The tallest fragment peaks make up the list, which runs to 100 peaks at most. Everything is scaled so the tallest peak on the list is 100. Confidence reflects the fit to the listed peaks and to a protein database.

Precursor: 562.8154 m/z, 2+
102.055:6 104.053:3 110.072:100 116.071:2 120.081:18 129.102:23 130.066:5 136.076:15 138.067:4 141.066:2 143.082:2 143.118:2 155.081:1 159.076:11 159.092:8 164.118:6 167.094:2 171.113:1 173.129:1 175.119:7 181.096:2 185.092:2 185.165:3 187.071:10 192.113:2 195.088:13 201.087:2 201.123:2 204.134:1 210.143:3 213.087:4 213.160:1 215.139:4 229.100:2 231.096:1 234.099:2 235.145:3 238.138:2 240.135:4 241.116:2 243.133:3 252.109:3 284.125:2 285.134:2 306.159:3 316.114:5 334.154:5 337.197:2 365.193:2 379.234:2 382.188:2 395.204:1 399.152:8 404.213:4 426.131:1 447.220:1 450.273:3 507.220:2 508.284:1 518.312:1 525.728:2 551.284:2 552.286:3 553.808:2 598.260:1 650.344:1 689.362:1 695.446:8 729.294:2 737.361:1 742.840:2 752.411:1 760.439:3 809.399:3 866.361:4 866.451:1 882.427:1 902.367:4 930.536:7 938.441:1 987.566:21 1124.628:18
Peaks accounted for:
m/z 104.053: Imm-M
m/z 110.072: Imm-H
m/z 167.094: a2
m/z 175.119: y1
m/z 195.088: b2
m/z 234.099: b3-H2O
m/z 252.109: b3
m/z 337.197: a4
m/z 365.193: b4
m/z 518.312: y4
m/z 553.808: precursor-H2O^2
m/z 760.439: y6
m/z 930.536: y8
m/z 987.566: y9
m/z 1124.628: precursor
Interpretation: HGGILQ(deam)MVLR (confidence 98%)
Modifications: deamidation on Q6 | Precursor error: -0.8 ppm | Share of listed intensity explained: 44% | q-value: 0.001 | Protein match: Aconitate hydratase A (citB, P09339) | Location: 894-903 | Residues the ladder does not order: L5-Q6, M7-L9

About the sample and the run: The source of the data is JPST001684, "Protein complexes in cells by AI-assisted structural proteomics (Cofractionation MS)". The sample was sourced from Bacillus subtilis subsp. subtilis str. 168. Proteins were cut into peptides with trypsin. MS used: Q Exactive.